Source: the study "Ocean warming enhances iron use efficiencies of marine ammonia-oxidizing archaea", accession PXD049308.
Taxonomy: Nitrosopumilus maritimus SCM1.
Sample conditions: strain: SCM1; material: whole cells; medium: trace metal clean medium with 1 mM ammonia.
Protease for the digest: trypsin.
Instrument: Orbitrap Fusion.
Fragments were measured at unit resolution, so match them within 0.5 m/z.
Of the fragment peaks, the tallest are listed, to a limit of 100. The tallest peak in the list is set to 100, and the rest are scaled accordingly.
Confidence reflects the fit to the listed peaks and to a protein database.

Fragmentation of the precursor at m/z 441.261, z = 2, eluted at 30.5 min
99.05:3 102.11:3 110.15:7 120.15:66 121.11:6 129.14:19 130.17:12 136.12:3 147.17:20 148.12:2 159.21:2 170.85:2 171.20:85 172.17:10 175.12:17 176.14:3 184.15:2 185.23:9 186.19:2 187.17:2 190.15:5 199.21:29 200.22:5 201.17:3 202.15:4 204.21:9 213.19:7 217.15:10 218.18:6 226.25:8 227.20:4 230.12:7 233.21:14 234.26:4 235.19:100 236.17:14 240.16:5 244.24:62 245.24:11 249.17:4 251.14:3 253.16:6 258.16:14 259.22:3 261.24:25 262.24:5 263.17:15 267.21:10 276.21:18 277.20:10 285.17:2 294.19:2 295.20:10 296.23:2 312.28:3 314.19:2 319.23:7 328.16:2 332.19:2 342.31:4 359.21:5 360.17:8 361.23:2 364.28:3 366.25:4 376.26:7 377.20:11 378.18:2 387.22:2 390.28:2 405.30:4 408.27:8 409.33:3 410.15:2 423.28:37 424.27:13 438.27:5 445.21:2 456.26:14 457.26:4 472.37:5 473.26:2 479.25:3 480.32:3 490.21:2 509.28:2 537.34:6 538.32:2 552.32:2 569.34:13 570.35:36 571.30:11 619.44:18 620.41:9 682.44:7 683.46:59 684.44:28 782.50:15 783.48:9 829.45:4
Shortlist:
* VVIFFEK: 99%
Elemental formula: C45H68N8O10
Intensity explained: 42%
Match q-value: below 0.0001
Interpreted peaks:
a(2)	171.20
F immonium	120.15
y(5)	683.46
y(3)	423.28
y(4)	570.35
b(2)	199.21
y(5) 13C	684.44
y(1)	147.17
y(1)-H2O	129.14
y(2)	276.21
y(6)	782.50
y(2)-H2O	258.16
y(3) 13C	424.27
y(4) 13C	571.30
y(6) 13C	783.48
y(3)-H2O	405.30
b(3)	312.28
b(3)-H2O	294.19
y(4)-H2O	552.32